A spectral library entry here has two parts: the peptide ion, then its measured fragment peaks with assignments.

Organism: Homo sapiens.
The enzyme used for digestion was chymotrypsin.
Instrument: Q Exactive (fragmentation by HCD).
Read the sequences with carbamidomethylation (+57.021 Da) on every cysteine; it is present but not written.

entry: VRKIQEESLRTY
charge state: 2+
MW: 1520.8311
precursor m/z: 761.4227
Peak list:
[120.065, 0.04]
[129.102, 0.19]
[173.128, 0.03]
[182.081, 0.03] y1
[202.082, 0.03]
[203.102, 0.04]
[221.113, 0.04]
[226.154, 0.04]
[239.150, 0.26] b2-NH3
[240.134, 0.03]
[256.176, 0.14] b2
[268.177, 0.04]
[283.129, 0.07] y2
[367.243, 0.04] b3-NH3
[384.272, 0.06] b3
[422.203, 0.07] y3-NH3
[439.230, 0.04] y3
[480.329, 0.03] b4-NH3
[497.359, 0.04] b4
[520.313, 0.06]
[552.317, 0.04] y4
[599.354, 0.05]
[599.848, 0.03]
[606.363, 0.03]
[611.849, 0.15] b10-NH3++
[620.361, 0.45] b10++
[625.416, 0.04] b5
[629.367, 0.06]
[633.836, 0.12] y10++
[639.347, 0.24] y5
[648.376, 0.03]
[648.877, 0.05]
[653.367, 0.03]
[656.887, 0.10]
[661.887, 0.05] b11-H2O++
[662.375, 0.08] b11-NH3++
[670.888, 0.13] b11++
[679.890, 0.80]
[703.375, 0.07] y11-NH3++
[711.891, 0.04] y11++
[726.463, 0.03] a6
[730.996, 0.03]
[731.423, 0.04]
[731.901, 0.04]
[738.911, 0.05]
[739.410, 0.21]
[743.901, 0.12]
[744.403, 0.14]
[744.895, 0.06]
[746.413, 0.06]
[752.419, 0.33] p-H2O++
[752.911, 1.00] p-NH3++
[754.458, 0.18] b6
[768.388, 0.18] y6
[855.504, 0.03] a7
[883.500, 0.19] b7
[897.432, 0.08] y7
[980.962, 0.04]
[1025.484, 0.13] y8
[1083.631, 0.06]
[1138.571, 0.13] y9
[1165.512, 0.03]
[1222.692, 0.06] b10-NH3
[1266.669, 0.35] y10
Estimated confidence: 0.99